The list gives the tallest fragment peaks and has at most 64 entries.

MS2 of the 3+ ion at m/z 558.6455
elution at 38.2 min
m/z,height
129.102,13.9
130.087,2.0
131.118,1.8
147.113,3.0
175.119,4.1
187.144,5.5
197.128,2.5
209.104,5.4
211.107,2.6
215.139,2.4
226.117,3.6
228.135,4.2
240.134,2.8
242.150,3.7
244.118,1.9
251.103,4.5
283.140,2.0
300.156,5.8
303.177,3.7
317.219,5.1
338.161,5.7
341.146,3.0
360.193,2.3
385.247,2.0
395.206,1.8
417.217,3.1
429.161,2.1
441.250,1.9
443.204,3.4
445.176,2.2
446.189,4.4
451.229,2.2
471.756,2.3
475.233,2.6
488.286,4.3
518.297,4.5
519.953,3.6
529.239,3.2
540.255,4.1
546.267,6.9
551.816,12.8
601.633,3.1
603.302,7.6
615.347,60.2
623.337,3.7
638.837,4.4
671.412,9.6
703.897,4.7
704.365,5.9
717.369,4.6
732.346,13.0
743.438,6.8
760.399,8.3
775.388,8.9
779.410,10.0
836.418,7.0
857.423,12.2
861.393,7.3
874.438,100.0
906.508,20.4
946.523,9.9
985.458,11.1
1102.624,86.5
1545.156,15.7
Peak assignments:
1102.624,y(10)
615.347,y(6)
906.508,y(8)
129.102,y(1)-H2O
551.816,y(10)^2+
779.410,y(14)-NH3^2+
743.438,y(7)
518.297,y(5)
488.286,int KPVY
228.135,b(2)
147.113,y(1)
211.107,b(2)-NH3
360.193,int PVY
283.140,int PGQ
130.087,y(1)-NH3
Potential peptides:
  VQTDKPVYKPGQSVK	0.99
Mods: none
Formula: C75H124N20O23
Explained intensity: 41%
Neutral mass: 1672.915 Da

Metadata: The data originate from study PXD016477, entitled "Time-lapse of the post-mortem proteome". Sample organism: Mus musculus. Sample details: strain: CBB6F1; material: mandible (dentary); genotype: wild type; treatment: post-mortem at 21 °C; time: 24 h post-mortem. Peptides were produced with trypsin as the protease. The mass spectrometer was Q Exactive.